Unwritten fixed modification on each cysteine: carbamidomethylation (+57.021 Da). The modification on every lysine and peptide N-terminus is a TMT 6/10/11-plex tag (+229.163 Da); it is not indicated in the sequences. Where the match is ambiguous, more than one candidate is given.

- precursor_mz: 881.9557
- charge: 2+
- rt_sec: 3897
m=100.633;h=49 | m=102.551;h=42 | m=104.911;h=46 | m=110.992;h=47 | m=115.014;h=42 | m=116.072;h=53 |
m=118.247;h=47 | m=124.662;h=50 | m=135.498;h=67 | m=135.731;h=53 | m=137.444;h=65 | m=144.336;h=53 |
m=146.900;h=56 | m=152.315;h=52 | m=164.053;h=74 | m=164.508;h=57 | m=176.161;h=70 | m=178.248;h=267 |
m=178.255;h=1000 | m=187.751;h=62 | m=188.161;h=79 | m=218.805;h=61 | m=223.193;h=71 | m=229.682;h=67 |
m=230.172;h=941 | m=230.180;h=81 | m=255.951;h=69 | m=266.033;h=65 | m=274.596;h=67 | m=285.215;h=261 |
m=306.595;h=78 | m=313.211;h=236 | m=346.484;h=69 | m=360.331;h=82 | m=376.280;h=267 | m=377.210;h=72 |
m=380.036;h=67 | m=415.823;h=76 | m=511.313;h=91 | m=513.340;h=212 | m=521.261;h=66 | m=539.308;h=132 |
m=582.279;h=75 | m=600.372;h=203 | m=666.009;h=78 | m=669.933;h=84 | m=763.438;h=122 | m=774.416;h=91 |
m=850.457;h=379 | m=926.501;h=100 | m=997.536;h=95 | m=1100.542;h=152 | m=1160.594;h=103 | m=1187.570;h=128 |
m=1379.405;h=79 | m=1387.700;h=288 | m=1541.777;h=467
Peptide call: M[+15.9949]PEYAYYSHK - fairly confident
Modifications: oxidation on M1
Chemical formula: C76[13C]8H121N15[15N]2O22S
Calculated monoisotopic mass: 1761.8802 Da
Mass error: +9.4 ppm
Explained intensity: 27%
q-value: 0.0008
Neutral mass: 1761.897 Da
Residues whose order the peaks leave open: P2-Y4
Fragment assignments:
y1 376.280
y2 513.340
y3 600.372
y4 763.438
y5 926.501
y6 997.536
b1 377.210
b3-CH4SO 539.308
whole tag 230.172

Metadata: Organism of origin: Desulfitobacterium hafniense DCB-2. Conditions of this sample: strain: DCB-2; material: cells; extract: OFF-Gel peptide fraction; fraction: 09. The proteins underwent trypsin digestion. Spectra were acquired by HCD fragmentation; the instrument was Orbitrap Fusion Lumos.